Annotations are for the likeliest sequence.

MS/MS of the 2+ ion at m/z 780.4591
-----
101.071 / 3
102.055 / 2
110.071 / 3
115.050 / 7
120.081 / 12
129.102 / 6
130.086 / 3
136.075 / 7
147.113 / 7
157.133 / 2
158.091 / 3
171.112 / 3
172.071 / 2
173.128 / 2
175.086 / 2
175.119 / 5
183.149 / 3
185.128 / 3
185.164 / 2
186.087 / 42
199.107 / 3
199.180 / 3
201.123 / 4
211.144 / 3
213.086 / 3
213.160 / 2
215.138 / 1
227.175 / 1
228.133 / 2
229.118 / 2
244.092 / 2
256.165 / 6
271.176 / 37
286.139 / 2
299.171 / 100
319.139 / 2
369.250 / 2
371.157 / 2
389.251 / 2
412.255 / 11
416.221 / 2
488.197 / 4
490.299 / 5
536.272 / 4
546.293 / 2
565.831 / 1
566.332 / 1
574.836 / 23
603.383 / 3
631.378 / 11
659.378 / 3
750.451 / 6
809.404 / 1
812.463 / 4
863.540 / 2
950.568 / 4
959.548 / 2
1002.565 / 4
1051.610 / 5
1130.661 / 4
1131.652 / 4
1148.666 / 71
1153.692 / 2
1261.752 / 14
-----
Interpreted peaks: y1 (147.11) | y3 (389.25) | y4 (490.30) | y5 (603.38) | y6 (750.45) | y7 (863.54) | y8 (950.57) | y9 (1051.61) | y10 (1148.67) | y10(2+) (574.84) | y11 (1261.75) | y11(2+) (631.38) | b1 (115.05) | b2 (186.09) | b3 (299.17) | b4 (412.26) | y1-H2O (129.10) | y1-NH3 (130.09) | y10-H2O (1130.66) | y10-H2O(2+) (565.83) | a2 (158.09) | a3 (271.18) | AI-CO internal (157.13) | PT-CO internal (171.11) | SI-CO internal (173.13) | LP-CO internal (183.15) | AI internal (185.13) | PT internal (199.11) | IL-CO internal (199.18) | SI internal (201.12) | LP internal (211.14) | LT internal (215.14) | IL internal (227.18) | PTS internal (286.14) | PTSIF internal (546.29) | PTSIFL internal (659.38) | imm F (120.08) | y10-H2O(2+) 13C (566.33)
Ranking:
- [+43.0058]-AAILPTSIFLTNKK (prob. 0.99)
PTMs: carbamylation on the N-terminus | Formula: C72H122N18O20 | Theoretical neutral mass: 1558.9083 Da | Error: -3.0 ppm | Bond coverage: 12 of 13 | Source protein: Protein arginine N-methyltransferase 5 (PRMT5, O14744) | Species: Homo sapiens | Observed mass: 1558.904 Da | Order taken from the database: N12-K13

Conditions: The sample was sourced from Homo sapiens. Sample details: material: cell line; strain: TYKNUCP. The peptides result from digestion with trypsin. Acquired with HCD fragmentation.